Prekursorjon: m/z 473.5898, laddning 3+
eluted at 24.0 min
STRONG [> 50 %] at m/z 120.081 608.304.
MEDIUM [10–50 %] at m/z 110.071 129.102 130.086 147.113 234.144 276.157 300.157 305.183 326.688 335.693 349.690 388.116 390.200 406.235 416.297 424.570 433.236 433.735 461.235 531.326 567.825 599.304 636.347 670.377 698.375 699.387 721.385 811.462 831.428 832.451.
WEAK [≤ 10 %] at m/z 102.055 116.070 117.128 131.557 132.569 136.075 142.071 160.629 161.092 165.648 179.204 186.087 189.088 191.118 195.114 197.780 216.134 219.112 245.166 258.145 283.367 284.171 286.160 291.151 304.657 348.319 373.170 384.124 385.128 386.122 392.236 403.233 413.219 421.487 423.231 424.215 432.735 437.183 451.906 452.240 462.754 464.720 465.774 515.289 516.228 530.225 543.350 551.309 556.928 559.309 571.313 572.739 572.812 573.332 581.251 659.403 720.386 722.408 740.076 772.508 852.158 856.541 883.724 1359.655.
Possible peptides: {"FHRASVLFANEK": "99%"}
Modifications: none; Calculated mass: 1417.7466 Da; Precursor error: +0.7 ppm; Bonds covered: 9 of 11
Peaks accounted for: 120.081 F immonium, 608.304 y5, 147.113 y1, 698.375 b6, 461.235 y4, 300.157 b5++, 349.690 b6++, 811.462 b7, 129.102 y1-H2O, 721.385 y6, 599.304 b5, 636.347 y11++, 130.086 y1-NH3, 276.157 y2, 670.377 a6, 406.235 b7++, 424.570 y11+++, 390.200 y3, 567.825 y10++, 110.071 H immonium, 291.151 b5-H2O++, 515.289 b9++, 102.055 E immonium, 373.170 y3-NH3, 258.145 y2-H2O, 304.657 y5++, 219.112 int FA, 452.240 int HRAS, 559.309 y10-NH3++, 186.087 int AN, 423.231 b3-H2O, 191.118 int FA-CO, 571.313 a5, 424.215 b3-NH3

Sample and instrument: The biological source of the sample is Homo sapiens. Enzyme: trypsin. Fragmentation type: HCD.